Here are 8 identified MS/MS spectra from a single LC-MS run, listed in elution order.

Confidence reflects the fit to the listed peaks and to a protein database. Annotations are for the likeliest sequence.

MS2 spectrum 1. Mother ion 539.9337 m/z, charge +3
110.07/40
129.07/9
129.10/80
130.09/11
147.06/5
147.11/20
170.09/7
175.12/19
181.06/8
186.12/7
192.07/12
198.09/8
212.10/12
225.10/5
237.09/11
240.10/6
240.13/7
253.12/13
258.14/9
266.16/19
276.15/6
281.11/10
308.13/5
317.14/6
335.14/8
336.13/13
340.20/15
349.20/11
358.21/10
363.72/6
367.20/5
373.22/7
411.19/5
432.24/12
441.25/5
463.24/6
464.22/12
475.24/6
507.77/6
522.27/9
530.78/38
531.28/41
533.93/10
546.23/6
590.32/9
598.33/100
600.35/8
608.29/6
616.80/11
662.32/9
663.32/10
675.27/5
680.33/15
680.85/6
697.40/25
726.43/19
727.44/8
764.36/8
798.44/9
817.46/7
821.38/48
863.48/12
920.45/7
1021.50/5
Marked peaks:
147.11: y1
276.15: y2
590.32: y5
764.36: y6
821.38: y7
411.19: y7++
920.45: y8
1021.50: y9
616.80: y11++
680.85: y12++
129.10: y1-H2O
130.09: y1-NH3
258.14: y2-H2O
608.29: y11-NH3++
240.10: b2-H2O
680.33: b6-H2O
663.32: b12-NH3++
358.21: a3
533.93: p-H2O+++
340.20: internal KPN
441.25: internal KPNT
Proposed peptide: EQKPNTVGC[+71.0371]GKEEK (very likely, 90%)
Protein match: La-related protein 4B (LARP4B, Q92615)
Species: Homo sapiens

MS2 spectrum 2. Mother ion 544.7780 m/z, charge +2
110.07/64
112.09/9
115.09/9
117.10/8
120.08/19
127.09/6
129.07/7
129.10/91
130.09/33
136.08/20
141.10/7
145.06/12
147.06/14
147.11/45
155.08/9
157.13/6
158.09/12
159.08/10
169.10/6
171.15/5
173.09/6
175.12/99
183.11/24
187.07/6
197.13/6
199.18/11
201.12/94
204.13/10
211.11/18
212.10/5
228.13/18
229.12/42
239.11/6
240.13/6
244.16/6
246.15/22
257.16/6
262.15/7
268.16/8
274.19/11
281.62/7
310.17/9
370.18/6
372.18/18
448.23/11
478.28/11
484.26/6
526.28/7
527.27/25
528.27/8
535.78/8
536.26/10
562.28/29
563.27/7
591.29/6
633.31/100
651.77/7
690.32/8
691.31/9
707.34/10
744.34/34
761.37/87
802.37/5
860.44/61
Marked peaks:
175.12: y1
274.19: y2
448.23: y3
562.28: y4
633.31: y5
761.37: y6
860.44: y7
229.12: b2
527.27: b5
158.09: y1-NH3
257.16: y2-NH3
744.34: y6-NH3
211.11: b2-H2O
310.17: b3-H2O
201.12: a2
535.78: p-H2O++
228.13: internal VQ
112.09: immonium R-NH3
Proposed peptide: EVVQANC[+71.0371]VR (very likely, 90%)
Protein match: EEIG family member 2 (EEIG2, Q5T8I3)
Species: Homo sapiens

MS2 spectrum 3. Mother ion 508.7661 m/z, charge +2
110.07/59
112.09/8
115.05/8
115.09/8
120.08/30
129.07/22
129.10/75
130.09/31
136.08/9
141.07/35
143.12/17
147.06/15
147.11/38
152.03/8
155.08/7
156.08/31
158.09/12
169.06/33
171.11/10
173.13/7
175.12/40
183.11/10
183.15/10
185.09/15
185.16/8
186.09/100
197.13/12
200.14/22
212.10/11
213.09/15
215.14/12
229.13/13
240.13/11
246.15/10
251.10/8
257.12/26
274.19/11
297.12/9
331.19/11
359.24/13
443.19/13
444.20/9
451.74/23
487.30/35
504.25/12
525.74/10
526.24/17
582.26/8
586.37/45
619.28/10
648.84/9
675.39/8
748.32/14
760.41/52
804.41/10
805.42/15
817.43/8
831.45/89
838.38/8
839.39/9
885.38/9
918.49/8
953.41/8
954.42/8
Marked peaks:
175.12: y1
246.15: y2
359.24: y3
487.30: y4
586.37: y5
760.41: y6
831.45: y7
186.09: b2
257.12: b3
169.06: b2-NH3
158.09: a2
229.13: a3
112.09: immonium R-NH3
Proposed peptide: GQAC[+71.0371]VQLAR (very likely, 90%)
Protein match: 28S rRNA (uridine-N(3))-methyltransferase (SPOUT1, Q5T280)
Species: Homo sapiens

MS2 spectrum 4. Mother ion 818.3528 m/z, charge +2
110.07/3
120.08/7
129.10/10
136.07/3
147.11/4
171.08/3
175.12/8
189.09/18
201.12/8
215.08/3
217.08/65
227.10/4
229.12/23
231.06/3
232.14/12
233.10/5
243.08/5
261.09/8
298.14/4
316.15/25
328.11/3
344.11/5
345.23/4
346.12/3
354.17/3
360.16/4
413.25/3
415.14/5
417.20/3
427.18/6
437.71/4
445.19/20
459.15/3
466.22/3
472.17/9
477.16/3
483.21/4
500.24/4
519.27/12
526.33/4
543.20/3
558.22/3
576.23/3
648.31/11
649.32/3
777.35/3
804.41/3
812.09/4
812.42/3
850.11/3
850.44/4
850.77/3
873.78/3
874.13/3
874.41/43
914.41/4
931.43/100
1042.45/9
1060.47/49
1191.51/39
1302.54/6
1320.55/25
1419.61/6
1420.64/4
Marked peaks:
175.12: y1
232.14: y2
345.23: y3
519.27: y4
648.31: y5
777.35: y6
874.41: y7
437.71: y7++
931.43: y8
466.22: y8++
1060.47: y9
1191.51: y10
1320.55: y11
1419.61: y12
217.08: b2
316.15: b3
445.19: b4
576.23: b5
914.41: y8-NH3
1042.45: y9-H2O
1302.54: y11-H2O
298.14: b3-H2O
427.18: b4-H2O
558.22: b5-H2O
189.09: a2
417.20: a4
201.12: internal EV-CO
227.10: internal PE
229.12: internal EV
233.10: internal EM-CO
243.08: internal EM-H2O
261.09: internal EM
360.16: internal VEM
Proposed peptide: SEVEMEGPEEC[+71.0371]LGR (very likely, 90%)
Protein match: Bromodomain adjacent to zinc finger domain protein 2A (BAZ2A, Q9UIF9)
Species: Homo sapiens

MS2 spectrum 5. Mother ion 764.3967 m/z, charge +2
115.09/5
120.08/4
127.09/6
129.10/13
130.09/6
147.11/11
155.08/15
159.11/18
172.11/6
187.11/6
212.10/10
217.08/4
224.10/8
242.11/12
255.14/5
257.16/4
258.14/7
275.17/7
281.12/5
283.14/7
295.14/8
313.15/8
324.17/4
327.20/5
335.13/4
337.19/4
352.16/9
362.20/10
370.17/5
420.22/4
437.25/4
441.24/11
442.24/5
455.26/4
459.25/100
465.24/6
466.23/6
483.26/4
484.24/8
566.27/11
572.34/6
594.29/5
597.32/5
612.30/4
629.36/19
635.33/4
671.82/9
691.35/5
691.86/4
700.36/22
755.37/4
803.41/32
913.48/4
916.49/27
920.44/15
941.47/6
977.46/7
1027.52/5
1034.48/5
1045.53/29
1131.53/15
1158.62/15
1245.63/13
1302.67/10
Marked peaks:
147.11: y1
275.17: y2
362.20: y3
459.25: y4
572.34: y5
629.36: y6
803.41: y7
916.49: y8
1045.53: y9
1158.62: y10
1302.67: y12
700.36: y13++
283.14: b4
370.17: b5
483.26: b6
612.30: b7
129.10: y1-H2O
130.09: y1-NH3
257.16: y2-H2O
258.14: y2-NH3
441.24: y4-H2O
1027.52: y9-H2O
691.35: y13-H2O++
352.16: b5-H2O
465.24: b6-H2O
594.29: b7-H2O
255.14: a4
455.26: a6
127.09: internal GP-CO
155.08: internal GP
212.10: internal GPG
224.10: internal PGS-H2O
242.11: internal PGS
295.14: internal PSQ-H2O
313.15: internal PSQ
484.24: internal PGSLE
597.32: internal PGSLEL
Proposed peptide: AGPGSLELC[+71.0371]GLPSQK (very likely, 90%)
Protein match: Ribosomal RNA processing protein 1 homolog B (RRP1B, Q14684)
Species: Homo sapiens

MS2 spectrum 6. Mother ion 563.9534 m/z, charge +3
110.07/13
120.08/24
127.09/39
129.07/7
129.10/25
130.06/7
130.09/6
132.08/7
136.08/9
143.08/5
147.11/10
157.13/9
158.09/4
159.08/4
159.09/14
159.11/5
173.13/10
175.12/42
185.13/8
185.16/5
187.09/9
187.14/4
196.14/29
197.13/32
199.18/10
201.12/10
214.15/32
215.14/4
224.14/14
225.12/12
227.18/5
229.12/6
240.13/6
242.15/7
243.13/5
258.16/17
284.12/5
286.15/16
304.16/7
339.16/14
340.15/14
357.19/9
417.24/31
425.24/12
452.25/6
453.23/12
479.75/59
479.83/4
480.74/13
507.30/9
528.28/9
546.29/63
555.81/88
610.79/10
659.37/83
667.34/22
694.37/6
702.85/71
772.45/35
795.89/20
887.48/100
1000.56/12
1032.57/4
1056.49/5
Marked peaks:
175.12: y1
479.75: y7++
610.79: y9++
667.34: y10++
702.85: y11++
795.89: y12++
286.15: b2
158.09: y1-NH3
1056.49: y8-NH3
258.16: a2
120.08: immonium F
159.09: immonium W
Proposed peptide: VWALFDVRPEC[+71.0371]QR (very likely, 90%)
Protein match: E3 ubiquitin-protein ligase UHRF2 (UHRF2, Q96PU4)
Species: Homo sapiens
Likely interfering peptide: QLDLLELER, charge 2, m/z 564.81; its peaks: b2 242.15, y2 304.16, y3 417.24, y4 546.29, y5 659.37, y6 772.45, y7 887.48, y8 1000.56

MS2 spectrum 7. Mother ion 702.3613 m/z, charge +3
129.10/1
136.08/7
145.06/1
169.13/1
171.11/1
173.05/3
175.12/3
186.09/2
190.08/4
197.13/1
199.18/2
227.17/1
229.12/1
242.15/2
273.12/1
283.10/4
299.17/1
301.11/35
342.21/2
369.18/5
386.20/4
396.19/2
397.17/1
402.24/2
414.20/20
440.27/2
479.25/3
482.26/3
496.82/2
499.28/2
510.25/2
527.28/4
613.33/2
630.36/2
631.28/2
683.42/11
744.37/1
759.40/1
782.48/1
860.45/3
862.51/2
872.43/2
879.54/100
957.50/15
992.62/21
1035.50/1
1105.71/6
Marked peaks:
175.12: y1
402.24: y3
630.36: y5
759.40: y6
860.45: y7
957.50: y8
479.25: y8++
171.11: b2
242.15: b3
631.28: b7
744.37: b8
872.43: b9
1035.50: b10
613.33: y5-NH3
527.28: y9-NH3++
136.08: immonium Y
Proposed peptide: VAASC[+71.0371]GAIQYIPTELDQVR (very likely, 90%)
Protein match: Eukaryotic translation initiation factor 3 subunit M (EIF3M, Q7L2H7)
Species: Homo sapiens

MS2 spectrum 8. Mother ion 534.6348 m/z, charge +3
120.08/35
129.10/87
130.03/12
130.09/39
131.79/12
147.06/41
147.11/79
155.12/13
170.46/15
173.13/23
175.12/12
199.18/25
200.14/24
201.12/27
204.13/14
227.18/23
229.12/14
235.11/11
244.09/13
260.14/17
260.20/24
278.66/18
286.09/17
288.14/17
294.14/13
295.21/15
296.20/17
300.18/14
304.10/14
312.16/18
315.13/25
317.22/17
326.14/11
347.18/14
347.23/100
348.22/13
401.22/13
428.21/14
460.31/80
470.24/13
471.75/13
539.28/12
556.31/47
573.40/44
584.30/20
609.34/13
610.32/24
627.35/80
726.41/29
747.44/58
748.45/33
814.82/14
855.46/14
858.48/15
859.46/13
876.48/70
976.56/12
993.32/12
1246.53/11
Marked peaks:
147.11: y1
260.20: y2
347.23: y3
460.31: y4
573.40: y5
747.44: y6
876.48: y7
200.14: b2
556.31: b5
278.66: b5++
627.35: b6
726.41: b7
855.46: b8
129.10: y1-H2O
130.09: y1-NH3
858.48: y7-H2O
859.46: y7-NH3
295.21: b3-H2O
296.20: b3-NH3
539.28: b5-NH3
609.34: b6-H2O
610.32: b6-NH3
173.13: internal LS-CO
199.18: internal LL-CO
201.12: internal LS
227.18: internal LL
229.12: internal VE
244.09: internal NE
260.14: internal C[+71.0371]L-CO
286.09: internal EC[+71.0371]-H2O
288.14: internal C[+71.0371]L
304.10: internal EC[+71.0371]
315.13: internal NEA
401.22: internal C[+71.0371]LL
428.21: internal INEA
Proposed peptide: AKINEAVEC[+71.0371]LLSLK (very likely, 90%)
Protein match: Bifunctional glutamate/proline--tRNA ligase (EPRS1, P07814)
Species: Homo sapiens

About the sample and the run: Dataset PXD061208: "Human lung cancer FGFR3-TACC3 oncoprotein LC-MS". The material is from Homo sapiens. The study looks for interaction partners that may mediate oncogenesis driven by the FGFR3-TACC3 fusion in lung cancer. FLAG immunoprecipitates from A549 cells expressing FGFR3 or one of two FGFR3-TACC3 fusion variants (FTS, FTL) were analysed by label-free quantitative proteomics. Recorded for this sample: strain: A549; material: cell lysate immunoprecipitate; genotype: FGFR3 overexpression; extract: anti-FLAG immunoprecipitation. Peptides were produced with trypsin as the protease. Setup: Orbitrap Exploris 480, HCD.